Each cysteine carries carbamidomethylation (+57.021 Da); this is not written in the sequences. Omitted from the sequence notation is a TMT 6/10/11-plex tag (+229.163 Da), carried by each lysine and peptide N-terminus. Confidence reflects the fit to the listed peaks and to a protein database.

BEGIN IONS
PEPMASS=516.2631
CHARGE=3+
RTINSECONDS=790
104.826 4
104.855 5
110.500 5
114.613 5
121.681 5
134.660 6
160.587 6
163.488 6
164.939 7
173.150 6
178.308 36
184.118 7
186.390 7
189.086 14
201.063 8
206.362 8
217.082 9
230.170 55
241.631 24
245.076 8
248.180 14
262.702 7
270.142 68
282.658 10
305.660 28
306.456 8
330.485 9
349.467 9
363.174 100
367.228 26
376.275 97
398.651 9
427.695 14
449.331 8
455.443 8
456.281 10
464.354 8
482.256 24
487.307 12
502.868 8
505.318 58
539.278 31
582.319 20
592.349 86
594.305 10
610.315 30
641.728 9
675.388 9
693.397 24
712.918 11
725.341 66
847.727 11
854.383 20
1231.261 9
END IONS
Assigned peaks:
b1++	184.118
int TS	189.086
int SE	217.082
intact tag	230.170
b2++	241.631
int DE	245.076
b3++	270.142
b4++	305.660
b5++	363.174
b1	367.228
y1	376.275
b6++	427.695
b2	482.256
y2-H2O	487.307
y2	505.318
b3	539.278
a4	582.319
y3	592.349
b4	610.315
y4-H2O	675.388
y4	693.397
b5	725.341
b6	854.383
What it could be:
1) HDGADETSEK (99%)
Elemental formula: C58[13C]8H105N15[15N]2O25; Calculated mass: 1545.7677 Da; Intensity explained: 75%; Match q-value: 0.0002; Protein: Isoform 2 of Protein SET (Set, Q9EQU5-2); Species: Mus musculus; Stretches of unproven order: none

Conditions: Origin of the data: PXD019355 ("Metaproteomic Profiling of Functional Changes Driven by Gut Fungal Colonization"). The biological source of the sample is Mus musculus. Sample details: material: jejunal tissue. The protein sample was treated with trypsin for digestion. Spectra from Orbitrap Fusion Lumos, fragmentation method HCD.